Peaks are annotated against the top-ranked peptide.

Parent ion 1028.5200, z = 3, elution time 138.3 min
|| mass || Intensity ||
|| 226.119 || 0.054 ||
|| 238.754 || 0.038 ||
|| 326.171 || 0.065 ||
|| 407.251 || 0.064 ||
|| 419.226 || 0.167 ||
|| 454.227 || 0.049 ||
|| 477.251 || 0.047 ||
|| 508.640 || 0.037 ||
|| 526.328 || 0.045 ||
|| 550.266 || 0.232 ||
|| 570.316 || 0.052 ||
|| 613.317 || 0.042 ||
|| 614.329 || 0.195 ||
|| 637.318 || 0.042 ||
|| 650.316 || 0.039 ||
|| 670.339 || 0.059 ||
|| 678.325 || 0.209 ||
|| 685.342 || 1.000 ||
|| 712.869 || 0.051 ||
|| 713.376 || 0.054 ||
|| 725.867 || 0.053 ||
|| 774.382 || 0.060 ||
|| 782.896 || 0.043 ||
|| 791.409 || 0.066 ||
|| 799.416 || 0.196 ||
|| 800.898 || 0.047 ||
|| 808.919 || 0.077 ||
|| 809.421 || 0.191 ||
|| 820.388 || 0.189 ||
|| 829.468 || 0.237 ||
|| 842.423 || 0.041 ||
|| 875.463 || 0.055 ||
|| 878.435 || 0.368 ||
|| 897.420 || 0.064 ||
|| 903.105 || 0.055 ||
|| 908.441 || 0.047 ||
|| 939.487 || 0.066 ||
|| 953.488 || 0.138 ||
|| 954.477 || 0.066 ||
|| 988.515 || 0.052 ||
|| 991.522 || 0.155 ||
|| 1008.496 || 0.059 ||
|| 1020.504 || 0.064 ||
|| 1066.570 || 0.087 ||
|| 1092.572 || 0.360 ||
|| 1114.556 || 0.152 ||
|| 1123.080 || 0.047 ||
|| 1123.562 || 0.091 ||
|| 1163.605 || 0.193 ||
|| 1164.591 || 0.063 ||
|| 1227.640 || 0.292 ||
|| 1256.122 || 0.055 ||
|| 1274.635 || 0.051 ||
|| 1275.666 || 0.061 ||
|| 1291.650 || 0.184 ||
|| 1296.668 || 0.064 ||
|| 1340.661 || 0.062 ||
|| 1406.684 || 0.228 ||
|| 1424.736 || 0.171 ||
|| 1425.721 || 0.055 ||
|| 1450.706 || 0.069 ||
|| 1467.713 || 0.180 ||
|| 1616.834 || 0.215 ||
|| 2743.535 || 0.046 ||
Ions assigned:
  419.226 y4
  550.266 y5
  678.325 y6
  791.409 y7
  878.435 y8
  991.522 y9
  1092.572 y10
  1163.605 y11
  1291.650 y12
  1406.684 y13
  1616.834 y15
  808.919 y15(2+)
  407.251 b3
  570.316 b4
  685.342 b5
  953.488 b7
  477.251 b7(2+)
  1066.570 b8
  670.339 b11(2+)
  1467.713 b12
  782.896 b13(2+)
  774.382 y7-NH3
  1274.635 y12-NH3
  1450.706 b12-NH3
  725.867 b12-NH3(2+)
  226.119 int. QP
  326.171 int. PLD
  454.227 int. DQPL
Suggested sequence: RHLYDPK[Carbamyl]LGTDQPLDQATISLQMGTNK
ID confidence: 98%
Mods: carbamylation on K7
Calculated mass: 3082.5506 Da
Precursor mass error: -4.0 ppm
Cleavages seen: 18 of 26
Protein match: Calponin-1 (CNN1, P51911)
Order not fixed by the main ion series: R1-L3, P6-K7, G9-D11, G24-K27

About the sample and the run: Sample source (organism): Homo sapiens. Recorded for this sample: material: saphenous vein tissue; clinical group: varicose vein; extract: 4 M guanidine hydrochloride extract. The digest was prepared with trypsin. Fragmentation | HCD.